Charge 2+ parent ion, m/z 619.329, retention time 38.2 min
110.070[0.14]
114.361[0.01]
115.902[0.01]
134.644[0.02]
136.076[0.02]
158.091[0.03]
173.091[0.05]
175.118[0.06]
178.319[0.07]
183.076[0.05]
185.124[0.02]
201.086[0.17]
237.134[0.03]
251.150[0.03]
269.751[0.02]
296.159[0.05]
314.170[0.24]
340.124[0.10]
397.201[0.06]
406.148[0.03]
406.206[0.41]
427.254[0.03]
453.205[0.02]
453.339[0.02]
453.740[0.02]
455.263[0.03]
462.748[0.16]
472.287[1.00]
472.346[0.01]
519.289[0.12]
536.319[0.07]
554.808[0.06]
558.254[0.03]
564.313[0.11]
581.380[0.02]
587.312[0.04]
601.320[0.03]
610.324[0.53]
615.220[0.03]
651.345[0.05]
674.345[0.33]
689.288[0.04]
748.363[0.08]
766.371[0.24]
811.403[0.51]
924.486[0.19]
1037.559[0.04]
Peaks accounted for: 110.070 is H immonium, 158.091 is y1-NH3, 173.091 is a2, 175.118 is y1, 183.076 is b2-H2O, 201.086 is b2, 251.150 is int. LH, 296.159 is b3-H2O, 314.170 is b3, 340.124 is int. HSD, 397.201 is y7-H2O 2+, 406.206 is y7 2+, 427.254 is b4, 453.205 is int. LHSD, 453.740 is y8-H2O 2+, 455.263 is y4-NH3, 462.748 is y8 2+, 472.287 is y4, 519.289 is y9 2+, 536.319 is a5, 554.808 is y10 2+, 564.313 is b5, 587.312 is y5, 610.324 is prec-H2O 2+, 651.345 is b6, 674.345 is y6, 748.363 is b7-H2O, 766.371 is b7, 811.403 is y7, 924.486 is y8
Candidate peptides:
1. EALLHSDPSLR 0.99
PTMs: none; Explained intensity: 91%; Observed mass: 1236.643 Da; Residues the ladder does not order: P8-L10

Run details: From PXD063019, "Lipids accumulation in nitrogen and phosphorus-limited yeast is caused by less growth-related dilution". Species listed for the study: Yarrowia lipolytica and Rhodotorula toruloides. Sample conditions: strain: IFO0880; material: cells; method: label-free data-dependent acquisition, Orbitrap Fusion Lumos. The protein sample was treated with trypsin for digestion. Ion dissociation was performed by HCD.